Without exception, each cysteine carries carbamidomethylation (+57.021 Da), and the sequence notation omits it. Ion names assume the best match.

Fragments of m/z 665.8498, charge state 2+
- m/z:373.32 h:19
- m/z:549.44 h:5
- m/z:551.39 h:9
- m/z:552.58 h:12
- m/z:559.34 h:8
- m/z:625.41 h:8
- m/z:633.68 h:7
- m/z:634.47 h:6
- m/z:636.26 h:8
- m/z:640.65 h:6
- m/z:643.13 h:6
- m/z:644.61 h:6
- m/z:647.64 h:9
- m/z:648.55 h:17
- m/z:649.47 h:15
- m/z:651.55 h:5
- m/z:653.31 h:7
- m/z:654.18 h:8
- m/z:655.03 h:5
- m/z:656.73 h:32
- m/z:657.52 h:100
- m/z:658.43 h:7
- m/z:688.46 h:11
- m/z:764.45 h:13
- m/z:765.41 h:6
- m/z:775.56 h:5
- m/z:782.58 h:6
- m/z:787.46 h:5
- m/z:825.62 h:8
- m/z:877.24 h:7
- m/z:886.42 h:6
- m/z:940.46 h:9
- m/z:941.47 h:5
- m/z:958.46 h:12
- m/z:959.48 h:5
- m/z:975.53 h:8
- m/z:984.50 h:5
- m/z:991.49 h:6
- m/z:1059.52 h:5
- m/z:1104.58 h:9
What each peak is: y3 +TPR 373.32 | y5 +SV 559.34 | y6 +E 688.46 | y7 +V 787.46 | y9 +TS 975.53 | y10^2 +Q 552.58 | b9 958.46 | b10 +T 1059.52 | b6-H2O 625.41 | b9-H2O 940.46 | prec-H2O^2 656.73 | b9+i 959.48
Peptide call: NLQTSVESVTPR
Reliability: 99%
Alternative assignments: -
Chemical formula: C55H95N17O21
Calculated monoisotopic mass: 1329.6888 Da
Precursor error: -2.9 ppm
Intensity explained: 31%
Bonds covered: 7 of 11
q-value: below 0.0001
Precursor neutral mass: 1329.685 Da
Order not fixed by the main ion series: N1-L2, T4-S5, S8-V9, P11-R12

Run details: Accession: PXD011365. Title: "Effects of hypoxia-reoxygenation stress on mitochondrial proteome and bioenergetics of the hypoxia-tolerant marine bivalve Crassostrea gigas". Source species: Magallana gigas. Recorded for this sample: material: gill mitochondria; extract: phosphoprotein-enriched mitochondrial proteins. Digestion protease: trypsin. Fragments were measured at unit resolution, so match them within 0.5 m/z.